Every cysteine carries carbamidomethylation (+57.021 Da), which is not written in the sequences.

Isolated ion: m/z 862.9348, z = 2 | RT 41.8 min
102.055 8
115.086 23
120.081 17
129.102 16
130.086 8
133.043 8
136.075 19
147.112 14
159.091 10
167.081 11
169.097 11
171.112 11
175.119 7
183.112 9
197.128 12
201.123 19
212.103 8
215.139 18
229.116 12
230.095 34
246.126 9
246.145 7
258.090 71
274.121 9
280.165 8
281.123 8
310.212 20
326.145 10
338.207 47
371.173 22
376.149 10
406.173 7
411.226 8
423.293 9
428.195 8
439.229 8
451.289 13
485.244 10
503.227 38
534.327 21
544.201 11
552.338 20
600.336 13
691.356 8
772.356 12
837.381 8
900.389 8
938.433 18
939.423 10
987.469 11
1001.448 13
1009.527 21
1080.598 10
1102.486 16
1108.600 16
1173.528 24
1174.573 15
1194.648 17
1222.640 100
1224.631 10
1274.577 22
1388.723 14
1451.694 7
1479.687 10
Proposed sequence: (-17.03)-QLLLTADDRVNPCIGG
Chance of being right: 99%
Next best: n/a
Mods: cyclisation to pyroglutamate on the N-terminus | Formula: C73H121N21O25S | Protein match: Fructose-bisphosphate aldolase A (ALDOA, P04075) | Residues: 61-76 | Organism: Homo sapiens | Precursor neutral mass: 1723.855 Da | Residues the ladder does not order: Q1-L3, D8-R9, I14-G16
Identified fragments: {"y3": 246.15, "y4": 406.17, "y5": 503.23, "y9": 987.47, "y10": 1102.49, "y11": 1173.53, "y12": 1274.58, "b3": 338.21, "b4": 451.29, "b5": 552.34, "b9": 1009.53, "b10": 1108.60, "b11": 1222.64, "b5-H2O": 534.33, "a2": 197.13, "a3": 310.21, "a4": 423.29, "a10": 1080.60, "a11": 1194.65, "internal PCI": 371.17, "internal PCIG": 428.20, "internal DRVN": 485.24, "imm C(cam)": 133.04}

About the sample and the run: The sample material stems from Homo sapiens. Sample details: run type: fraction series; material: post-mortem brain tissue; clinical group: dementia; fraction: ERLIC fraction 12. Fragmentation was carried out by HCD.